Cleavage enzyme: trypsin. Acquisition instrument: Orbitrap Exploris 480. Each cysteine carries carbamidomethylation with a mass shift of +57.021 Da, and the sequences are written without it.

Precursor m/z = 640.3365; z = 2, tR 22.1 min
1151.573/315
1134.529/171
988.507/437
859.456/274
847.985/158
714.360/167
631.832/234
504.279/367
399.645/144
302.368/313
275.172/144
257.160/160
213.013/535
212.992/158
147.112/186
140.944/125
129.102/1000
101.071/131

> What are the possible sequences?
KYEQQVTQQK
Est. probability: 0.99

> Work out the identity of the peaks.
- immonium Q, 101.07
- y1-H2O, 129.10
- y1, 147.11
- y2-H2O, 257.16
- y2, 275.17
- y4, 504.28
- y8, 988.51
- y9, 1151.57

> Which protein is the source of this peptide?
Cytochrome c oxidase assembly protein COX14 (COX14, P39103), residues 43 to 52.

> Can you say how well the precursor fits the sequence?
The computed m/z is 640.3357; the error is therefore +1.3 ppm.